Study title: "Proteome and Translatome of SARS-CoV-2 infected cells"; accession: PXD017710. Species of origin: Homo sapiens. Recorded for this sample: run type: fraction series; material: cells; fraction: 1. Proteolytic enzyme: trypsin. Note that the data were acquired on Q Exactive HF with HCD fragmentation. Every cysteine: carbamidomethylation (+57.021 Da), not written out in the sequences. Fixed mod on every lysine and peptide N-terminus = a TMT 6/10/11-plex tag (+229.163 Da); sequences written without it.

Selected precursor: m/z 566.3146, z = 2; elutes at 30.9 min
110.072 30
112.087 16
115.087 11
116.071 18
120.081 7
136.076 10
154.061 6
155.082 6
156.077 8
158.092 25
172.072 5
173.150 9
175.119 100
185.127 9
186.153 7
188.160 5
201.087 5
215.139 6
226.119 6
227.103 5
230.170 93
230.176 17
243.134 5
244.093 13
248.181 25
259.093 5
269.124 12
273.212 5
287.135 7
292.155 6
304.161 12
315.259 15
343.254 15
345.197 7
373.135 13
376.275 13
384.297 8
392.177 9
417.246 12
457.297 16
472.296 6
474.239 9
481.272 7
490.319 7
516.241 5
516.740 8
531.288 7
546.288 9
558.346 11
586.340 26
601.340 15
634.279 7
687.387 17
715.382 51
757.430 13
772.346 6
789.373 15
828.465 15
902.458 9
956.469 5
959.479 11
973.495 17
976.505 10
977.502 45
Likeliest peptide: LNEEIER, probable, 85%
PTMs: only the fixed ones
Formula: C45[13C]4H83N12[15N]O17
Precursor error: +1.1 ppm
Explained intensity: 51%
Assignments:
- R-NH3 immonium, 112.087
- y1-NH3+, 158.092
- y1+, 175.119
- cleaved tag, 230.170
- y2-NH3+, 287.135
- y2+, 304.161
- a1+, 315.259
- b1+, 343.254
- int NEE, 373.135
- y3+, 417.246
- b2+, 457.297
- y4+, 546.288
- a3+, 558.346
- b3+, 586.340
- a4+, 687.387
- b4+, 715.382
- y6-NH3+, 772.346
- y6+, 789.373
- b5+, 828.465